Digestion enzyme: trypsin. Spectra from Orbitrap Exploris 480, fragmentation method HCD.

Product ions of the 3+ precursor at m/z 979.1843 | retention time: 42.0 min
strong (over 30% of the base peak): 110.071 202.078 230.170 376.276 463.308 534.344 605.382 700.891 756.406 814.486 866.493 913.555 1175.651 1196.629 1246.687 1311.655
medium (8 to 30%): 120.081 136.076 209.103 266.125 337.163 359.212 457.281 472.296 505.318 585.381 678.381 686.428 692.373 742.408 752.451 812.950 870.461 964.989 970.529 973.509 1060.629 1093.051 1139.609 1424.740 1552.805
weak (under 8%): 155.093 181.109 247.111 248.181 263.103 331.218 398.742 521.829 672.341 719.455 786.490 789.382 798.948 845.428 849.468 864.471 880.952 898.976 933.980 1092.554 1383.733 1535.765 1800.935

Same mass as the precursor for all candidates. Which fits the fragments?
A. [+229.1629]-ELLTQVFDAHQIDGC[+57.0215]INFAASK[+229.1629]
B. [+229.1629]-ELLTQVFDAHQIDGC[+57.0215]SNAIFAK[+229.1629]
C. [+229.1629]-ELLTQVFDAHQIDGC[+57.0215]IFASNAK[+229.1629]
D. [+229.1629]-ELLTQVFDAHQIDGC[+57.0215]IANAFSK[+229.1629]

Final answer: A, [+229.1629]-ELLTQVFDAHQIDGC[+57.0215]INFAASK[+229.1629]. The b and y ions that match come to 28 for A, 23 for B, 24 for C and 25 for D.

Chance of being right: 0.99
Ion assignments: imm(H) (110.071), imm(F) (120.081), AH-28 internal (181.109), AH internal (209.103), cleaved tag (230.170), FD internal (263.103), HQ internal (266.125), a1 (331.218), AHQ internal (337.163), b1 (359.212), y1 (376.276), y2 (463.308), b2 (472.296), y3 (534.344), b3 (585.381), y4 (605.382), b4 (686.428), b10(2+) (692.373), y5 (752.451), b11(2+) (756.406), a5 (786.490), b12(2+) (812.950), b5 (814.486), y13(2+) (845.428), y6-17 (849.468), y6 (866.493), b13(2+) (870.461), y14(2+) (880.952), b14(2+) (898.976), b6 (913.555), precursor-17(3+) (973.509), b7 (1060.629), b17(2+) (1092.554), b17(2+) 13C (1093.051), y8 (1139.609), b8 (1175.651), y9 (1196.629), b9 (1246.687), y10 (1311.655), y11 (1424.740), y12-17 (1535.765), y12 (1552.805)